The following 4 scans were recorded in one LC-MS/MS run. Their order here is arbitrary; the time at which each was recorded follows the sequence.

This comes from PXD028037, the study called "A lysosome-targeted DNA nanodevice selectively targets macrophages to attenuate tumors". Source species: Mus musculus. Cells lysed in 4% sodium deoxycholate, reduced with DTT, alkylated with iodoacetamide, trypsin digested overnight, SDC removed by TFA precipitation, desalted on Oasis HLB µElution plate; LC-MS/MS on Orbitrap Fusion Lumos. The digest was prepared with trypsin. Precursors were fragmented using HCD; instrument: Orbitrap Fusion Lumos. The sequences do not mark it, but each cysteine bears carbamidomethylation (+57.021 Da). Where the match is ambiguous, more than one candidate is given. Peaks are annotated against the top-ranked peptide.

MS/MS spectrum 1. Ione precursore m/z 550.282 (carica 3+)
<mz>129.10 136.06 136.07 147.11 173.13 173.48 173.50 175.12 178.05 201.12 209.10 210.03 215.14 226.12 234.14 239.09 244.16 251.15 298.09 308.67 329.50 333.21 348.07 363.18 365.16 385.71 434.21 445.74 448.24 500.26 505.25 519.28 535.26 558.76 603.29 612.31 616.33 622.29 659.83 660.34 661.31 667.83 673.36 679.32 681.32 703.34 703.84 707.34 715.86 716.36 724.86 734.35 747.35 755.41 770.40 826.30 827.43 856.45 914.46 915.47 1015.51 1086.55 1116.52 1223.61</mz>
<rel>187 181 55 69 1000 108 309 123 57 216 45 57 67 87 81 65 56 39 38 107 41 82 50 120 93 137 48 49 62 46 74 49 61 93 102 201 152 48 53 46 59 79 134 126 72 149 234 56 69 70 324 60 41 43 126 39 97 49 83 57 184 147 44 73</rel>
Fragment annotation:
147.11: y1 +K
234.14: y2 +S
333.21: y3 +V
448.24: y4 +D
519.28: y5 +A
616.33: y6 +P
308.67: y6^2+
673.36: y7 +G
770.40: y8 +P
385.71: y8^2+
827.43: y9 +G
914.46: y10 +S
1015.51: y11 +T
1086.55: y12 +A
1223.61: y13 +H
612.31: y13^2+
724.86: y15^2+ +PQ
201.12: b2 +TV
129.10: y1-H2O
535.26: y12-NH3^2+
667.83: y14-NH3^2+
715.86: y15-H2O^2+
716.36: y15-NH3^2+
173.13: a2
209.10: internal HA
226.12: internal PQ
363.18: internal PQH
434.21: internal PQHA
What it could be:
* TVPQHATSGPGPADVSK (prob. 99%)
Eluted at 32.9 min

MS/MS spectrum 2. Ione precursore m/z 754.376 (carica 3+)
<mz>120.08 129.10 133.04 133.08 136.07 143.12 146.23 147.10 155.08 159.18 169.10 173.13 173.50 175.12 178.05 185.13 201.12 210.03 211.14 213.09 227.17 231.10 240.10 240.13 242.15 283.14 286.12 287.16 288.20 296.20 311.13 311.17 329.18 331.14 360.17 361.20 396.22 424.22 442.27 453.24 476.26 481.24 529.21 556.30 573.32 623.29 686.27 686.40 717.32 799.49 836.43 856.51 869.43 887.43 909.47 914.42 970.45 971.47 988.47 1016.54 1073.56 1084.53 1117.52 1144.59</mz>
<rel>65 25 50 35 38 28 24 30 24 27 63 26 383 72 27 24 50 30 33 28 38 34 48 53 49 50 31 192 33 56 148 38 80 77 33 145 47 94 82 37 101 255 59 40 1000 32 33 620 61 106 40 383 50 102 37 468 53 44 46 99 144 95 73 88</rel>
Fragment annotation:
175.12: y1 +R
288.20: y2 +L
476.26: y4 +GM
573.32: y5 +P
287.16: y5^2+
686.40: y6 +L
799.49: y7 +I
856.51: y8 +G
1016.54: y9 +C
1073.56: y10 +G
1144.59: y11 +A
201.12: b2 +LS
442.27: b4 +LQ
717.32: b6 +N[+0.9840]C
887.43: b8 +GL
988.47: b9 +T
1117.52: b10 +E
556.30: y5-NH3
296.20: b3-H2O
173.13: a2
155.08: internal PG
211.14: internal LP
213.09: internal TE-H2O
227.17: internal IL
231.10: internal TE
242.15: internal LQ
286.12: internal PGM
311.17: internal SLQ-H2O
329.18: internal SLQ
331.14: internal CGL
133.04: immonium C(cam)
What it could be:
* LSLQN[+0.9840]CGLTEAGCGILPGMLR (prob. 98%)
Eluted at 162.4 min

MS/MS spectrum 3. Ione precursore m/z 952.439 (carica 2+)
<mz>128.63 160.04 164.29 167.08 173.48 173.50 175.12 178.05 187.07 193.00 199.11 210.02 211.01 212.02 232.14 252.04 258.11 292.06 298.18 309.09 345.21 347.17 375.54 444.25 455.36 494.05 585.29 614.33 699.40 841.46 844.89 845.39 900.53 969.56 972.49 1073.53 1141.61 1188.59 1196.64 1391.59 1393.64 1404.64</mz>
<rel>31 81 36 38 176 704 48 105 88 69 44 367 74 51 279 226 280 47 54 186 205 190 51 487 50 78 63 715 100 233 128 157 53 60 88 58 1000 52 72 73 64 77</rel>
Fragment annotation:
175.12: y1 +R
232.14: y2 +G
347.17: y3 +N[+0.9840]
614.33: y6 +PAV
841.46: y9 +GGI
972.49: y10 +M
1073.53: y11 +T
1404.64: y14 +TDD
187.07: b2 +GE
258.11: b3 +A
What it could be:
* GEAIETDDTMGGIPAVN[+0.9840]GR (prob. 99%)
Eluted at 101.1 min

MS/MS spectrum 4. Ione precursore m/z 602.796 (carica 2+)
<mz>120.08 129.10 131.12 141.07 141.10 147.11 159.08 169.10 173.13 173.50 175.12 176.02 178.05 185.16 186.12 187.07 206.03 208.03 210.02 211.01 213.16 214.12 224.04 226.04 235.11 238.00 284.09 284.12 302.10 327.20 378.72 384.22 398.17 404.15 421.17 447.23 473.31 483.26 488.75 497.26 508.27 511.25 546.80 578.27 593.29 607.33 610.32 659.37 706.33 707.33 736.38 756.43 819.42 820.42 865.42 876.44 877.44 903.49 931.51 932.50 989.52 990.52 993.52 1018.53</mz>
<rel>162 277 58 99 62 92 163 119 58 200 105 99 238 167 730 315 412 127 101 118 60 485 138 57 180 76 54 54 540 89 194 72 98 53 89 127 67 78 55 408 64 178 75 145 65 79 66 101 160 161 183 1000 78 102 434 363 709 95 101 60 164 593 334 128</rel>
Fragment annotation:
147.11: y1 +K
473.31: y4 +NIV
659.37: y6 +AN[+0.9840]
756.43: y7 +P
378.72: y7^2+
903.49: y8 +F
1018.53: y9 +D
187.07: b2 +GE
302.10: b3 +D
129.10: y1-H2O
284.09: b3-H2O
159.08: a2
284.12: internal PAN[+0.9840]
327.20: internal NIV
398.17: internal PAN[+0.9840]N
511.25: internal PAN[+0.9840]NI
610.32: internal PAN[+0.9840]NIV
120.08: immonium F
What it could be:
* GEDFPAN[+0.9840]NIVK (prob. 90%)
Eluted at 86.2 min